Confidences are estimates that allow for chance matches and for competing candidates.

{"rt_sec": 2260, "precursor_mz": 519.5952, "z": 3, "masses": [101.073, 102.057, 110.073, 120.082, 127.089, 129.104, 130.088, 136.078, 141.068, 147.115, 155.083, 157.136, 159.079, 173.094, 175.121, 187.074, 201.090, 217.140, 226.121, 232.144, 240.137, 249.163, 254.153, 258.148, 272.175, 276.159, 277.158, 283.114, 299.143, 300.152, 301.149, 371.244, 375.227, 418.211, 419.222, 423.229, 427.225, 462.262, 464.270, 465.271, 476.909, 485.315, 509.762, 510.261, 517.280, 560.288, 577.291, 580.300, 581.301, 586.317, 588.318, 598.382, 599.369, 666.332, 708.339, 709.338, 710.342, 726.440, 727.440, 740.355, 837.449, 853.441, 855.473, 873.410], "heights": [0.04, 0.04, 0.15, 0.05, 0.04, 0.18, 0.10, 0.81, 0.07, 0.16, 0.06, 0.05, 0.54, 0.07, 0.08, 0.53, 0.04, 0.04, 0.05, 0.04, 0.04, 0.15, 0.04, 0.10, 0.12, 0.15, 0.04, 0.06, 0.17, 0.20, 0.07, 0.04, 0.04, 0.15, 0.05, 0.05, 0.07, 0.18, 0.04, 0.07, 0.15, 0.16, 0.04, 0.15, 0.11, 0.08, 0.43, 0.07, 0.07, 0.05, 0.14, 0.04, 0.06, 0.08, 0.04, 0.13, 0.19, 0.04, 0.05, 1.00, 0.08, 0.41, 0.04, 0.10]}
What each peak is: {"147.115": "y1 +K", "485.315": "y4 +PQL", "586.317": "y10^2", "666.332": "y11^2 +C(cam)", "476.909": "y12^3 +P", "226.121": "b3 +AGP", "129.104": "y1-H2O", "130.088": "y1-NH3", "101.073": "a2", "102.057": "imm(E)", "110.073": "imm(H)", "136.078": "imm(Y)"}
Best match: AGPC(cam)GESLYHPQLK
Assignment confidence: 90%
Elemental formula: C68H105N19O21S
Calculated mass: 1555.7453 Da
Share of listed intensity explained: 23%
Backbone bonds with an ion: 5 of 13
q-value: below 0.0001
Protein's organism: Carnobacterium divergens
Precursor neutral mass: 1555.764 Da
Order not fixed by the main ion series: A1-G2, G5-H10, P11-L13
Likely interfering peptide: DALYDSVEK (2+), giving b2 187.074, y2 276.159, y3 375.227, y4 462.262, y5 577.291, y6 740.355, y7 853.441

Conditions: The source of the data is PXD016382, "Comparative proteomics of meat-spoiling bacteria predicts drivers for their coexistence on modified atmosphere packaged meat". Experimental condition: material: bacterial cells; medium: meat simulation medium; time: exponential growth phase. The sample was digested using trypsin. Spectra from Q Exactive HF-X, fragmentation method HCD.